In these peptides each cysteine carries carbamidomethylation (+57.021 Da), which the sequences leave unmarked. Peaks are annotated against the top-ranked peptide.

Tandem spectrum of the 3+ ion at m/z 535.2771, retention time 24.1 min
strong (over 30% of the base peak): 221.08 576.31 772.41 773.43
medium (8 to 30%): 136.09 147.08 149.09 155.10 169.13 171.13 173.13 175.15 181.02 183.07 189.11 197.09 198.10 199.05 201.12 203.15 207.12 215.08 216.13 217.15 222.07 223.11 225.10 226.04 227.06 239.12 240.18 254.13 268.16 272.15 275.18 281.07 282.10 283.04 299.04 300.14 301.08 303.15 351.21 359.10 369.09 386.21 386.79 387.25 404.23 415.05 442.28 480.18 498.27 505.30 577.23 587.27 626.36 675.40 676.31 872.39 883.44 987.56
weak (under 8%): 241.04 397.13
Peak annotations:
m/z 147.08: y1
m/z 173.13: a2
m/z 183.07: b2-H2O
m/z 201.12: b2
m/z 272.15: a3
m/z 275.18: y2
m/z 282.10: b3-H2O
m/z 386.21: y3-H2O
m/z 386.79: y7 2+
m/z 397.13: b4-H2O
m/z 404.23: y3
m/z 505.30: y4
m/z 576.31: y5
m/z 577.23: y5 M+1
m/z 675.40: y6
m/z 772.41: y7
m/z 773.43: y7 M+1
m/z 987.56: y9
Putative peptide: EAVDTTSQPVATEKK
Estimated probability: 99%
Precursor mass error: -0.4 ppm; Bond coverage: 9 of 14; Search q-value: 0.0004; Source protein: Protein HemX (hemX, P09127); Position in protein: 16-30; Protein's organism: Escherichia coli; Precursor neutral mass: 1602.809 Da; Stretches of unproven order: E1-A2, V3-T6, S7-Q8

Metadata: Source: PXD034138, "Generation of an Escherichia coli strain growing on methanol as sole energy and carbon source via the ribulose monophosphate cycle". Sample species: Escherichia coli. Sample details: material: cells. The proteins underwent trypsin digestion. Instrument of acquisition: Orbitrap Fusion Lumos. Fragment m/z values are accurate only to about 0.5.